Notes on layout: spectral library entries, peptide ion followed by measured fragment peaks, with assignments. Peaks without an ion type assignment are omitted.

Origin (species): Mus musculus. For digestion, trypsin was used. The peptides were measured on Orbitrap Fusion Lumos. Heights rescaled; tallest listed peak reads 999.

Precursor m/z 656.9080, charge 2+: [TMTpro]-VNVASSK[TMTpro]
214.1180 30 internal-NV
285.1539 26 internal-NVA
305.2130 467 tag ion
376.2863 415 a1
404.2812 999 b1
451.3180 453 y1
490.3289 54 a2
518.3237 725 b2
538.3500 385 y2
589.3973 307 a3
617.3917 715 b3
625.3815 748 y3
647.8994 138 precursor-H2O²⁺
660.4346 39 a4
678.4086 41 y4-H2O
688.4287 670 b4
696.4185 892 y4
747.4635 76 a5
757.4490 29 b5-H2O
775.4604 330 b5
795.4865 301 y5
834.4966 38 a6
844.4814 82 b6-H2O
862.4907 165 b6
891.5106 31 y6-H2O
909.5274 889 y6
Certainty: confident, 99%

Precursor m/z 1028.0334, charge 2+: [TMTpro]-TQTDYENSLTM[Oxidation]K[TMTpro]
305.2142 919 tag ion
378.2672 293 a1
406.2587 389 b1
451.3196 636 y1
534.3586 477 y2-CH4SO
635.4036 706 y3-CH4SO
750.3965 999 b4
913.4638 463 b5
1013.5521 262 y6
1042.5016 433 b6
1156.5444 348 b7
1215.5847 254 a8
1241.6621 479 y8-CH4SO
1243.5647 332 b8
1356.6654 437 b9
1457.7192 282 b10
Certainty: confident, 99%

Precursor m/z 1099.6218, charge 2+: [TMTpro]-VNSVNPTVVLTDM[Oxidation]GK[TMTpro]
305.2139 311 tag ion
376.2873 315 a1
404.2826 631 b1
412.2173 54 internal-VNPT
451.3194 226 y1
490.3298 52 a2
508.3411 275 y2
518.3254 315 b2
577.3633 148 a3
587.3475 104 b3-H2O
591.3785 365 y3-CH4SO
605.3575 639 b3
655.3768 141 y3
676.4306 305 a4
686.4135 118 b4-H2O
704.4252 535 b4
706.4048 170 y4-CH4SO
770.4016 93 y4
790.4712 186 a5
801.4404 93 b5-NH3
807.4526 331 y5-CH4SO
818.4684 999 b5
871.4510 151 y5
915.5176 49 b6
920.5365 355 y6-CH4SO
984.5372 181 y6
998.5524 60 b7-H2O
1016.5676 195 b7
1019.6055 285 y7-CH4SO
1083.6021 165 y7
1087.6392 110 a8
1097.6238 92 b8-H2O
1115.6368 252 b8
1118.6707 112 y8-CH4SO
1197.6740 59 b9-NH3
1214.7065 236 b9
1316.7706 436 y10-CH4SO
1327.7810 81 b10
1380.7709 165 y10
1430.8164 237 y11-CH4SO
1494.8099 56 y11
1543.8683 60 b12
Certainty: confident, 99%

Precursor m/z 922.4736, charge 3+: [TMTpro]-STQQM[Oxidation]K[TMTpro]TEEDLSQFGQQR
175.1185 144 y1
286.1492 54 y2-NH3
305.2141 118 tag ion
392.2463 153 b1
476.2516 45 internal-LSQF
488.2561 87 y4
493.2940 52 b2
621.3526 48 b3
635.3238 98 y5
749.4117 104 b4
850.4190 67 y7
963.4986 999 y8
1061.5072 76 y9-NH3
1078.5280 218 y9
1207.5657 85 y10
1336.6069 74 y11
1738.9114 113 b10-CH4SO
Certainty: confident, 99%